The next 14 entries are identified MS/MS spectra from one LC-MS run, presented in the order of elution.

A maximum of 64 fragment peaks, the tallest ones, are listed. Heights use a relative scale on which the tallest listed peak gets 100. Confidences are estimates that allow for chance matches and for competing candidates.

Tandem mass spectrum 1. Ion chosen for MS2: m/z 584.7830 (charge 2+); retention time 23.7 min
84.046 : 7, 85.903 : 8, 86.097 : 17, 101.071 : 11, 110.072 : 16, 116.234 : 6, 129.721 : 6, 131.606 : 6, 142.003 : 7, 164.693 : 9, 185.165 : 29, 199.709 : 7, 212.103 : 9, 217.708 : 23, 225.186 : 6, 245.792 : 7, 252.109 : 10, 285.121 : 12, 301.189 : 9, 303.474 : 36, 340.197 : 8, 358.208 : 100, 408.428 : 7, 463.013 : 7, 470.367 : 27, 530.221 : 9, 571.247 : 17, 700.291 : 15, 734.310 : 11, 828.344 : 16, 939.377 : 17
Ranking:
#1 LVQQESQAHE (prob. 0.90)
PTMs: none; Chemical formula: C48H77N15O19; Explained intensity: 33%; Source protein: GH09623p (Dmel\CG6330, Q9VBA0); Order taken from the database: L1-Q3, S6-A8, H9-E10
Identified fragments:
  84.05 imm E-H2O
  86.10 imm L/I
  101.07 imm Q
  110.07 imm H
  185.17 a2+
  285.12 y2+
  571.25 y5+
  700.29 y6+
  828.34 y7+
  939.38 y8-NH3+

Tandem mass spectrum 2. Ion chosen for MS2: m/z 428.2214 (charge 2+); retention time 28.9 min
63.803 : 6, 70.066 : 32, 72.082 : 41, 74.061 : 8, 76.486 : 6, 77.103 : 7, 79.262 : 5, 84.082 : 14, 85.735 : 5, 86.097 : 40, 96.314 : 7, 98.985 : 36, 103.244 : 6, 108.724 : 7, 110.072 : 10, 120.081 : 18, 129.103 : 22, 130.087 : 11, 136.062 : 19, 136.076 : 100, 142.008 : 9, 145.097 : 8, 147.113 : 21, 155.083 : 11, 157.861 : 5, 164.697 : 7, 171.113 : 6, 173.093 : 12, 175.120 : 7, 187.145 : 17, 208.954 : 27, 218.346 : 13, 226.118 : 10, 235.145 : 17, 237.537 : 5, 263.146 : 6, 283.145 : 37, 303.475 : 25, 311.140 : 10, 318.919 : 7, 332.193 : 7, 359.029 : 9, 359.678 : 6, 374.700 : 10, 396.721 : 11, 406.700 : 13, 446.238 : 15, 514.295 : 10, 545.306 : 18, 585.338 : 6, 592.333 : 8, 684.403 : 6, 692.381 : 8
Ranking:
#1 YFVNANK (prob. 0.99)
PTMs: none; Chemical formula: C40H58N10O11; Explained intensity: 41%; Source protein: CG9135 protein (Dmel\CG9135, Q9VMI5); Order taken from the database: A5-N6
Identified fragments:
  72.08 imm V
  84.08 imm K-NH3
  120.08 imm F
  129.10 y1-H2O+
  130.09 y1-NH3+
  136.08 imm Y
  147.11 y1+
  283.15 a2+
  311.14 b2+
  332.19 y3+
  446.24 y4+
  545.31 y5+
  692.38 y6+

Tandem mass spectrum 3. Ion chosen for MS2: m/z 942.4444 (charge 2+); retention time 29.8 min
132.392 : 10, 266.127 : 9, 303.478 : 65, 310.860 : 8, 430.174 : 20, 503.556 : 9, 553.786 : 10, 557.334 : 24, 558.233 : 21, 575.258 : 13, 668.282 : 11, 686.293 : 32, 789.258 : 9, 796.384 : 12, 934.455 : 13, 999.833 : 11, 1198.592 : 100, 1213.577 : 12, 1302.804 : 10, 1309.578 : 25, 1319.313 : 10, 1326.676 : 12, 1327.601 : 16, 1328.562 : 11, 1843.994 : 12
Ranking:
#1 EYHQQPEEATNPELAK (prob. 0.90)
PTMs: none; Chemical formula: C81H122N22O30; Explained intensity: 50%; Order taken from the database: E1-Y2, P6-N11, P12-K16
Identified fragments:
  266.13 int. HQ
  430.17 b3+
  557.33 y5+
  558.23 b4+
  668.28 b5-H2O+
  686.29 b5+
  796.38 y14++
  1198.59 y11+
  1326.68 y12+

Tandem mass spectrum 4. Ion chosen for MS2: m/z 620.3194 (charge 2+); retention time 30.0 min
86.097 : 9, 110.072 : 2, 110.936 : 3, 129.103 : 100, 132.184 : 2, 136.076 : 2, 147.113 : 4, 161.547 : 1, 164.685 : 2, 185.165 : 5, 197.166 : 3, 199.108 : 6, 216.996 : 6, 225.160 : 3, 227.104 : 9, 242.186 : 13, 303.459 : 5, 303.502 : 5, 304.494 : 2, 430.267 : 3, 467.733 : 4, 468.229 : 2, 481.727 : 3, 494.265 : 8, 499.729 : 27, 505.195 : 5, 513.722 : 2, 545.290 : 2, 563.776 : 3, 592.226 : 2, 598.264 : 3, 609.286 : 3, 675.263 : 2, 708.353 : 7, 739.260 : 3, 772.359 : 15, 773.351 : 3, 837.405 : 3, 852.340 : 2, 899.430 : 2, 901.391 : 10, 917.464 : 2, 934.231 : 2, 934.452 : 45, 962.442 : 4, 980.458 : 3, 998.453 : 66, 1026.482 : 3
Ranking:
#1 LKPEYDSM(+15.99)LK (prob. 0.99)
PTMs: oxidation on M8; Chemical formula: C55H90N12O18S; Explained intensity: 85%; Order taken from the database: S7-L9
Identified fragments:
  86.10 imm L/I
  129.10 y1-H2O+
  136.08 imm Y
  147.11 y1+
  199.11 int. PE-CO
  225.16 b2-NH3+
  227.10 int. PE
  242.19 b2+
  430.27 y4-CH4SO+
  467.73 y8-CH4SO++
  494.27 y4+
  499.73 y8++
  505.20 int. PEYD
  545.29 y5-CH4SO+
  563.78 y9++
  592.23 int. PEYDS
  609.29 y5+
  708.35 y6-CH4SO+
  739.26 int. PEYDSM(+15.99)
  772.36 y6+
  837.41 y7-CH4SO+
  901.39 y7+
  934.45 y8-CH4SO+
  962.44 b8-H2O+
  998.45 y8+

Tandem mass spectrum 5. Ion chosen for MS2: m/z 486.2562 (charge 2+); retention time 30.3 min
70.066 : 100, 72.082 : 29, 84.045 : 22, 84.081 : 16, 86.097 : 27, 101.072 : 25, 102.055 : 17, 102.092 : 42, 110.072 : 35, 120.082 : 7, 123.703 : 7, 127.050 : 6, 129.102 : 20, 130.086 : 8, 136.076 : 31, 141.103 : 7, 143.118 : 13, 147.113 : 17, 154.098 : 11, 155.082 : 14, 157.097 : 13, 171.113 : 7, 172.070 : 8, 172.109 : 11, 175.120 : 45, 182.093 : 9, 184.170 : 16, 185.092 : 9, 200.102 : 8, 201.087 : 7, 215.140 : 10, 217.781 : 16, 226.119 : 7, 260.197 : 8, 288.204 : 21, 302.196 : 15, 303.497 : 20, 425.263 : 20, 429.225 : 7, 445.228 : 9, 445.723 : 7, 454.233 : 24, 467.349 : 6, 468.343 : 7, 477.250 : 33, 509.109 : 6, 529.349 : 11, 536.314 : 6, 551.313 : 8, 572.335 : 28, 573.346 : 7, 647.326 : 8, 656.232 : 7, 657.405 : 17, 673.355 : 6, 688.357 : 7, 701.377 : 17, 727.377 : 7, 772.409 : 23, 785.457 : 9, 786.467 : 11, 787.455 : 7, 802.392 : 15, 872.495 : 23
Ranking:
#1 QAAEFHLR (prob. 0.99)
PTMs: none; Chemical formula: C43H66N14O12; Explained intensity: 34%; Source protein: Signal recognition particle subunit SRP72 (Srp72, Q5BHY9); Order taken from the database: Q1-A2
Identified fragments:
  84.05 imm E-H2O
  86.10 imm L/I
  101.07 a1+
  102.06 imm E
  110.07 imm H
  120.08 imm F
  172.11 a2+
  175.12 y1+
  182.09 b2-H2O+
  200.10 b2+
  288.20 y2+
  425.26 y3+
  477.25 prec-H2O++
  572.34 y4+
  701.38 y5+
  772.41 y6+

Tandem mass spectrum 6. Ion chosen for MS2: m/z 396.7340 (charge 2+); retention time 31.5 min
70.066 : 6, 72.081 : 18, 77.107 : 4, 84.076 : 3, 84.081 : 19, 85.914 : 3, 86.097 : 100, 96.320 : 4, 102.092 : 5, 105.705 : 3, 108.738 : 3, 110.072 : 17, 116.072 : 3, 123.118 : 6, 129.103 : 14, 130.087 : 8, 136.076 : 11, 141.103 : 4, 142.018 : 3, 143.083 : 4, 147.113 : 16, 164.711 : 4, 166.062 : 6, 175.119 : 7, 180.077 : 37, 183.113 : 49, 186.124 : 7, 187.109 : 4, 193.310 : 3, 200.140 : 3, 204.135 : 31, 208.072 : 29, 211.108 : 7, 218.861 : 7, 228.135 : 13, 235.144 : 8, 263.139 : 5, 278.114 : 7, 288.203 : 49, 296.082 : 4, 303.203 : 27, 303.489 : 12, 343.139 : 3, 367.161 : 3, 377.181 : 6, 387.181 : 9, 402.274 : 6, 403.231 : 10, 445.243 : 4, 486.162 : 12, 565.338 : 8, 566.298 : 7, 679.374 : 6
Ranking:
#1 LNYVVGK (prob. 0.99)
PTMs: none; Chemical formula: C37H61N9O10; Explained intensity: 47%; Order taken from the database: none
Identified fragments:
  72.08 imm V
  84.08 imm K-NH3
  86.10 imm L/I
  129.10 y1-H2O+
  130.09 y1-NH3+
  136.08 imm Y
  147.11 y1+
  186.12 y2-H2O+
  187.11 y2-NH3+
  200.14 a2+
  204.14 y2+
  211.11 b2-NH3+
  228.14 b2+
  303.20 y3+
  377.18 int. NYV
  402.27 y4+
  565.34 y5+
  679.37 y6+

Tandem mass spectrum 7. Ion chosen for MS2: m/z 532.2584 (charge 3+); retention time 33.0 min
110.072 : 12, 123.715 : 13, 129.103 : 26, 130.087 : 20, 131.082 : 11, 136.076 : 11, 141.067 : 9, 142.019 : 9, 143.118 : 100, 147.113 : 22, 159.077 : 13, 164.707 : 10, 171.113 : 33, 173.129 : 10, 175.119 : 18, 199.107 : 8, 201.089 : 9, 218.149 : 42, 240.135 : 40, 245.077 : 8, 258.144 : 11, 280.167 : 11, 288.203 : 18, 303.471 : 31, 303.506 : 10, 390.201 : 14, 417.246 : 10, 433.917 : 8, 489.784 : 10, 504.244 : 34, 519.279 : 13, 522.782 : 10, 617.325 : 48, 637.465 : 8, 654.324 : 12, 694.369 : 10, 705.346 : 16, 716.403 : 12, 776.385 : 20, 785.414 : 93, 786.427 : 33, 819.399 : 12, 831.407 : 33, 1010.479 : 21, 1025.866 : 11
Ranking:
#1 ASEPTVSFAADKDEK (prob. 0.99)
PTMs: none; Chemical formula: C68H107N17O27; Explained intensity: 22%; Source protein: Anon1A4 (Df31, O16043); Order taken from the database: A1-S2, P4-V6, S7-F8, A10-D11, K12-E14
Identified fragments:
  129.10 y1-H2O+
  130.09 y1-NH3+
  131.08 a2+
  141.07 b2-H2O+
  147.11 y1+
  159.08 b2+
  258.14 y2-H2O+
  519.28 y4+
  654.32 y12++
  705.35 y6+
  776.39 y7+
  819.40 b8+
  1010.48 y9+

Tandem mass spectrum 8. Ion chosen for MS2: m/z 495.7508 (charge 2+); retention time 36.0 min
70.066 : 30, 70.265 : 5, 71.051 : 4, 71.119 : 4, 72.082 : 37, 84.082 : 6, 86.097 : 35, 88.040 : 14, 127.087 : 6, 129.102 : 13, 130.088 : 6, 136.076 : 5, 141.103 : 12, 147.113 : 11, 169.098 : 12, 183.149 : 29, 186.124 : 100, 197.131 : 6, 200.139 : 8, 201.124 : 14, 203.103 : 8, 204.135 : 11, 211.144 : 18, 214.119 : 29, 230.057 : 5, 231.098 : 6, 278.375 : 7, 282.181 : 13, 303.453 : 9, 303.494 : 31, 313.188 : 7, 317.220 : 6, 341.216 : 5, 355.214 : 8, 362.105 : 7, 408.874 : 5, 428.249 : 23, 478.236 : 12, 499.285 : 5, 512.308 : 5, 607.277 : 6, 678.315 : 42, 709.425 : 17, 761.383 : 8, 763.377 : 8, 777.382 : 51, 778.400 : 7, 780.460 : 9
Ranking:
#1 NVVAEC[+58.0055]LGK (prob. 0.90)
Source protein: Cullin-associated NEDD8-dissociated protein 1 (Cand1, Q9VKY2)
Identified fragments:
  72.08 imm V
  84.08 imm K-NH3
  86.10 imm L/I
  129.10 y1-H2O+
  130.09 y1-NH3+
  147.11 y1+
  186.12 a2+
  204.14 y2+
  214.12 b2+
  313.19 b3+
  317.22 y3+
  362.11 int. AEC[+58.0055]
  478.24 y4+
  607.28 y5+
  678.32 y6+
  777.38 y7+

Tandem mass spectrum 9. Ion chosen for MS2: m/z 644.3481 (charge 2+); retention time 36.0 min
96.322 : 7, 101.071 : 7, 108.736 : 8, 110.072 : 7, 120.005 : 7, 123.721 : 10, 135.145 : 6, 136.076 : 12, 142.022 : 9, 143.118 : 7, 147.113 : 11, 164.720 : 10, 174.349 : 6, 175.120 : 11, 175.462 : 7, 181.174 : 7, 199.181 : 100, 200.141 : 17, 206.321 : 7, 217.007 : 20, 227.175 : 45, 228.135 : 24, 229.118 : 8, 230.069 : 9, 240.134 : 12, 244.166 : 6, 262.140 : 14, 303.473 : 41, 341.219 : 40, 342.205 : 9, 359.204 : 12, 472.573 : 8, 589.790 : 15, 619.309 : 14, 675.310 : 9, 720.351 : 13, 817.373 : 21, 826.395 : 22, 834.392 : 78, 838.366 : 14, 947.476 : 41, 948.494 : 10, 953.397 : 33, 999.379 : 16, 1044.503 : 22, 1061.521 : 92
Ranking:
#1 IININTNSGVDK (prob. 0.99)
PTMs: none; Chemical formula: C54H94N16O20; Explained intensity: 59%; Order taken from the database: N7-V10
Identified fragments:
  147.11 y1+
  199.18 a2+
  200.14 int. IN-CO
  227.18 b2+
  228.14 int. IN
  262.14 y2+
  341.22 b3+
  619.31 y6+
  720.35 y7+
  817.37 y8-NH3+
  834.39 y8+
  947.48 y9+
  1044.50 y10-NH3+
  1061.52 y10+

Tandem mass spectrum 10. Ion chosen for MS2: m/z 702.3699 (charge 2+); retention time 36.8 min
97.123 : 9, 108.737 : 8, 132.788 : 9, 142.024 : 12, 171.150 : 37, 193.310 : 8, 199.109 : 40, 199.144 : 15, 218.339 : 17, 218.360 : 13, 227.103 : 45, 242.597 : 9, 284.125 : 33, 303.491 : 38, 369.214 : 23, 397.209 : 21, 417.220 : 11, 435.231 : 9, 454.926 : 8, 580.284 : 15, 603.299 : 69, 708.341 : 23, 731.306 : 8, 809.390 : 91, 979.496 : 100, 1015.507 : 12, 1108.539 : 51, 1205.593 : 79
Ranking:
#1 VVPEGITQYQNR (prob. 0.99)
PTMs: none; Chemical formula: C61H98N18O20; Explained intensity: 78%; Order taken from the database: G5-I6, Q10-R12
Identified fragments:
  171.15 a2+
  199.11 int. PE-CO
  199.14 b2+
  227.10 int. PE
  284.13 int. PEG
  397.21 int. PEGI
  417.22 y3+
  580.28 y4+
  603.30 y10++
  708.34 y5+
  809.39 y6+
  979.50 y8+
  1108.54 y9+
  1205.59 y10+

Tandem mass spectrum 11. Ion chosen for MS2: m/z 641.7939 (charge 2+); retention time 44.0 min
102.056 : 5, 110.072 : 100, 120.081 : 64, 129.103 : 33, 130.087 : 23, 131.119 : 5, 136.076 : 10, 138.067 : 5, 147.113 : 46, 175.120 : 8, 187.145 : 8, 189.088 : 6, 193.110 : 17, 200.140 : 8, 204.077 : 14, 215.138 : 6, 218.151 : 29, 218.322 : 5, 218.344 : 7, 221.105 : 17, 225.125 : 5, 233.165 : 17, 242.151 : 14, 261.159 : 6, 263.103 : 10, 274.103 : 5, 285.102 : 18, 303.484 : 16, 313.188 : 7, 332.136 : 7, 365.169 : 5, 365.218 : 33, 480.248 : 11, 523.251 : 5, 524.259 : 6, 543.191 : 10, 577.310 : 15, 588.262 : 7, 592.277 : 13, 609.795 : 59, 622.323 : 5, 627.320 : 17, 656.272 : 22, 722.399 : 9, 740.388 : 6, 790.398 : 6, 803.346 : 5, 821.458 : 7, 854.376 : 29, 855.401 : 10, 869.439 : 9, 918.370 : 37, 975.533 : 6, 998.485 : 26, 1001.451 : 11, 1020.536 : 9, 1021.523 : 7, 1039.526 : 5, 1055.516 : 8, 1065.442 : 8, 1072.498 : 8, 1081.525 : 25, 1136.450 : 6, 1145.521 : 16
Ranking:
#1 HM(+15.99)EEIFDFAK (prob. 0.99)
PTMs: oxidation on M2; Chemical formula: C58H83N13O18S; Explained intensity: 73%; Source protein: Phosphoglucomutase 1 (Pgm1, Q9VUY9); Order taken from the database: none
Identified fragments:
  102.06 imm E
  110.07 imm H
  120.08 imm F
  129.10 y1-H2O+
  130.09 y1-NH3+
  147.11 y1+
  200.14 y2-H2O+
  218.15 y2+
  221.11 b2-CH4SO+
  233.17 int. IF-CO
  261.16 int. IF
  263.10 int. FD
  285.10 b2+
  365.22 y3+
  480.25 y4+
  543.19 b4+
  592.28 b5-CH4SO+
  609.80 prec-CH4SO++
  627.32 y5+
  656.27 b5+
  722.40 y6-H2O+
  740.39 y6+
  803.35 b6+
  854.38 b7-CH4SO+
  869.44 y7+
  918.37 b7+
  998.49 y8+
  1065.44 b8+
  1081.53 y9-CH4SO+
  1136.45 b9+
  1145.52 y9+

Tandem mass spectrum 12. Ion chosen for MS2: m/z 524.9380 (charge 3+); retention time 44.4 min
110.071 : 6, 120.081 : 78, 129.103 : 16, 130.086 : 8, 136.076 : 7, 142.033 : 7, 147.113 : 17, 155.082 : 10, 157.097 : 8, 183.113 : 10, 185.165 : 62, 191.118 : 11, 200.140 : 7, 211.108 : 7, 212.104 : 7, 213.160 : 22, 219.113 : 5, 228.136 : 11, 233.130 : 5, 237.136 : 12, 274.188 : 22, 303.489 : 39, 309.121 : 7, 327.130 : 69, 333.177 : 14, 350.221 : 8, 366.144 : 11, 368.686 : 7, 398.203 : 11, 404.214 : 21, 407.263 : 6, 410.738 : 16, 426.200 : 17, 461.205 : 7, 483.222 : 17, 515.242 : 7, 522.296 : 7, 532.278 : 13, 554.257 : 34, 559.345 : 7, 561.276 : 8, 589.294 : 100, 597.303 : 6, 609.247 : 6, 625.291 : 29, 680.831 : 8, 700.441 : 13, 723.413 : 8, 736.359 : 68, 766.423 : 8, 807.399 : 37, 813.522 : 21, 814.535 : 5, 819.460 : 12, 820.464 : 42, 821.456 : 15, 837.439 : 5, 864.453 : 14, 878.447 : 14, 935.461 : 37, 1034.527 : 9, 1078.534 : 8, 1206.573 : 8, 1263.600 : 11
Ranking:
#1 IVPGGDVGAAFGQAGEK (prob. 0.99)
PTMs: none; Chemical formula: C69H109N19O23; Explained intensity: 63%; Order taken from the database: I1-V2, G5-D6, G15-E16
Identified fragments:
  120.08 imm F
  129.10 y1-H2O+
  130.09 y1-NH3+
  147.11 y1+
  155.08 int. PG
  157.10 int. VG
  185.17 a2+
  191.12 int. AF-CO
  212.10 int. PGG
  213.16 b2+
  219.11 int. AF
  228.14 int. VGA
  327.13 int. PGGD
  333.18 y3+
  368.69 y7++
  404.21 y4+
  426.20 int. PGGDV
  483.22 int. PGGDVG
  515.24 y5-NH3+
  532.28 y5+
  589.29 y6+
  680.83 y15++
  736.36 y7+
  807.40 y8+
  837.44 b10+
  878.45 y9+
  935.46 y10+
  1034.53 y11+
  1206.57 y13+
  1263.60 y14+

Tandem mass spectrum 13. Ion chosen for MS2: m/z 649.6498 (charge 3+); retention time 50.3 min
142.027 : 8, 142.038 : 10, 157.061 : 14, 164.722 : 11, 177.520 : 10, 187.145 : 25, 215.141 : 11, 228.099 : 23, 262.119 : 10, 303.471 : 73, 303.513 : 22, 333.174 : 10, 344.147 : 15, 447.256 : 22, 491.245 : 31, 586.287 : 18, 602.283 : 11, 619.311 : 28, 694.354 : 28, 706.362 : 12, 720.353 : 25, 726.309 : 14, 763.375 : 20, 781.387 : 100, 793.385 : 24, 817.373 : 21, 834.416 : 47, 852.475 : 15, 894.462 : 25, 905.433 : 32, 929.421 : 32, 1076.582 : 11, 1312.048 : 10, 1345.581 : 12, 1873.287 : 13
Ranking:
#1 TLQNELDDLANTQGTADK (prob. 0.90)
PTMs: none; Chemical formula: C79H131N23O34; Explained intensity: 33%; Source protein: Myosin heavy chain, non-muscle (zip, Q99323); Order taken from the database: T1-L2, Q3-E5, L6-D8, A10-N11, G14-T15, A16-K18
Identified fragments:
  187.15 a2+
  215.14 b2+
  333.17 y3+
  344.15 int. LDD
  491.25 y5+
  586.29 b5+
  602.28 y6-NH3+
  619.31 y6+
  720.35 y7+
  817.37 y8-NH3+
  905.43 y9+
  929.42 b8+

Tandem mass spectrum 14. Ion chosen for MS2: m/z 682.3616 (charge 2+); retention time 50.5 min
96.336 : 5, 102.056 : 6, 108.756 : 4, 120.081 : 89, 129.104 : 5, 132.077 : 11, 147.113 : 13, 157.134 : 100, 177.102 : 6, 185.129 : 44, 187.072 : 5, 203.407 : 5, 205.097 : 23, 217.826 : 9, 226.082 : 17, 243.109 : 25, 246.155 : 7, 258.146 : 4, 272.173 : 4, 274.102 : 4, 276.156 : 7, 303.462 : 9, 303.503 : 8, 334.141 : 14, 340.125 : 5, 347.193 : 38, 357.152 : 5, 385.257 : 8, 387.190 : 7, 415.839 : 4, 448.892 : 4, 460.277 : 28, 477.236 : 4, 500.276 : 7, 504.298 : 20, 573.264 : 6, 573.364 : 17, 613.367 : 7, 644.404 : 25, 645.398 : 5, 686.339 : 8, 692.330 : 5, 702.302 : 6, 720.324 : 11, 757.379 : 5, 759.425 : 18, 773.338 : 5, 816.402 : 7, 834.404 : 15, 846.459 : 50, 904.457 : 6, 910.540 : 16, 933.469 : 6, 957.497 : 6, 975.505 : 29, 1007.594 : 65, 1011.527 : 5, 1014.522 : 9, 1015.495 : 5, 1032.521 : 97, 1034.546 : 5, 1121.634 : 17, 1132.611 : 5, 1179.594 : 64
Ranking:
#1 AIFGESDALIAEK (prob. 0.99)
PTMs: none; Chemical formula: C61H98N14O21; Explained intensity: 69%; Source protein: Triosephosphate isomerase (Tpi, P29613); Order taken from the database: A1-I2
Identified fragments:
  102.06 imm E
  120.08 imm F
  129.10 y1-H2O+
  147.11 y1+
  157.13 a2+
  177.10 int. FG-CO
  185.13 b2+
  187.07 int. GE
  205.10 int. FG
  258.15 y2-H2O+
  274.10 int. GES
  276.16 y2+
  334.14 int. FGE
  347.19 y3+
  387.19 int. SDAL
  460.28 y4+
  573.36 y5+
  644.40 y6+
  692.33 a7+
  702.30 b7-H2O+
  720.32 b7+
  759.43 y7+
  773.34 b8-H2O+
  846.46 y8+
  904.46 b9+
  957.50 y9-H2O+
  975.51 y9+
  1014.52 y10-H2O+
  1015.50 y10-NH3+
  1032.52 y10+
  1179.59 y11+
Probable second peptide in the scan: NQNPPSLLDLPR, charge 2, m/z 682.37; its peaks: b2+ 243.11, y2+ 272.17, b3+ 357.15, y3+ 385.26, y5+ 613.37, y8+ 910.54, y9+ 1007.59, y10+ 1121.63

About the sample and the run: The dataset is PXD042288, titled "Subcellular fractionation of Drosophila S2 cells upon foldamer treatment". Species: Drosophila melanogaster. The sample: material: cultured cells; medium: Schneider's Drosophila medium; time: 48 h. Proteins were cut into peptides with trypsin. Mass spectrometer: Q Exactive HF. Fragmentation method: HCD.